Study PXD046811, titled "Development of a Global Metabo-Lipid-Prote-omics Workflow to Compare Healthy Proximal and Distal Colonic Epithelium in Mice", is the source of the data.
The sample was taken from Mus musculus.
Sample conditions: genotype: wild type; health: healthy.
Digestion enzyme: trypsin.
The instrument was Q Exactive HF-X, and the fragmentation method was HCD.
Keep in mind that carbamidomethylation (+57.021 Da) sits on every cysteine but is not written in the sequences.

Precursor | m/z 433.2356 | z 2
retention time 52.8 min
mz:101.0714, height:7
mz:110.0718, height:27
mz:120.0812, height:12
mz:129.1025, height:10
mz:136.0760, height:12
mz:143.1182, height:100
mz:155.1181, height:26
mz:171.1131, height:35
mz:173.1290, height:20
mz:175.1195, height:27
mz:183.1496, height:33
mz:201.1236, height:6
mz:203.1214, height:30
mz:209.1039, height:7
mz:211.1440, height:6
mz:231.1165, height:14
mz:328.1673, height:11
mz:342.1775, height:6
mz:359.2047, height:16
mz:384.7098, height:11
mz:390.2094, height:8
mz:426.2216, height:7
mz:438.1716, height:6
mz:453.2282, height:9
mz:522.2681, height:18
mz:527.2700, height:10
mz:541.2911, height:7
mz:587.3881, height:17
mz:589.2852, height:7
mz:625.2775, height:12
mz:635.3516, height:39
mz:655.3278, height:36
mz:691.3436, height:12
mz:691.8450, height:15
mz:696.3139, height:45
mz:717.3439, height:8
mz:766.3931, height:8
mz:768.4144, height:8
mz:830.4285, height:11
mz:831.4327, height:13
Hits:
1) PIGTAHNR	0.55
2) PIGAHASGR	0.05
Different peptides fit this precursor.
Measured neutral mass: 864.457 Da
Explained peaks under the best match: 175.1195 = y1 | 426.2216 = y3 | 655.3278 = y6 | 328.1673 = y6(2+) | 768.4144 = y7 | 384.7098 = y7(2+) | 211.1440 = b2 | 183.1496 = a2 | 110.0718 = H immonium